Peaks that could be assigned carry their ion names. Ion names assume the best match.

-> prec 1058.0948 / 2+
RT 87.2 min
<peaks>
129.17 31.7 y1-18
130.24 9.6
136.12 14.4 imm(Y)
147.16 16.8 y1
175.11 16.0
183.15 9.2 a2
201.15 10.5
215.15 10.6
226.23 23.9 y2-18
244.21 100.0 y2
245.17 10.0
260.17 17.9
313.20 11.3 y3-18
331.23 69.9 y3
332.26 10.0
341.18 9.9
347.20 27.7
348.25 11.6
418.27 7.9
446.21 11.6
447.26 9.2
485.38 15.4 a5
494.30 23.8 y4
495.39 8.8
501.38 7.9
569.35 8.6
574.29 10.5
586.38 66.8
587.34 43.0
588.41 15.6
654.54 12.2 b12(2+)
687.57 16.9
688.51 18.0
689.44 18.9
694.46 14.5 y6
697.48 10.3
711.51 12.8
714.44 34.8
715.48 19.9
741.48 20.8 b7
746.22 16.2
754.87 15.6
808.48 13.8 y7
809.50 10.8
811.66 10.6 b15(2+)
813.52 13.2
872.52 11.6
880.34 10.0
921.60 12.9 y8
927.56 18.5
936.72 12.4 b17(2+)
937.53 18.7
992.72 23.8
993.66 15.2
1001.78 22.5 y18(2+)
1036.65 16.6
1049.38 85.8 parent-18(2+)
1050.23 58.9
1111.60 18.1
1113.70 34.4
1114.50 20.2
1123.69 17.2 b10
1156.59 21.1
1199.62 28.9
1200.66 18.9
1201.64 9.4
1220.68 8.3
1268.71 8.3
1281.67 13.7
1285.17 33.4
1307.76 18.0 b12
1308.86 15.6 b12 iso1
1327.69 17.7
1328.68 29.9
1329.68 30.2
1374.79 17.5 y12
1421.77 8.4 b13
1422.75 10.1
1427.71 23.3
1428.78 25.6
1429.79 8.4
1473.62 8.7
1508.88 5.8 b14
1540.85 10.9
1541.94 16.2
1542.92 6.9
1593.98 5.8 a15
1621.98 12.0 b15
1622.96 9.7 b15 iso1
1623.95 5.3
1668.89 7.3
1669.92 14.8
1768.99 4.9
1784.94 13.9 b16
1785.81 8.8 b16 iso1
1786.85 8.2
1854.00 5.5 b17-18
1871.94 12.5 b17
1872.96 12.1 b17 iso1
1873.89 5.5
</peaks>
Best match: LPSNTLDRLLALNSLYSPK [fairly confident]
PTMs: none; Molecular formula: C95H159N25O29; Share of listed intensity explained: 38%; Bond coverage: 11 of 18; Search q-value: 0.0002; From protein: DNA-dependent protein kinase catalytic subunit (PRKDC, P78527); Position in protein: 2531-2549; Order not fixed by the main ion series: P2-D7, R8-L10

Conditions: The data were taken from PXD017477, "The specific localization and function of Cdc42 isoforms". Sample organism: Homo sapiens. Experimental condition: strain: HEK; material: cell lysate; extract: GFP-Trap immunoprecipitation, on-bead trypsin/LysC digest; time: 2 days after transfection. Proteins were proteolysed with trypsin. Note that the data were acquired on Orbitrap Fusion with HCD fragmentation. Low-resolution MS/MS; allow 0.5 m/z on fragment masses.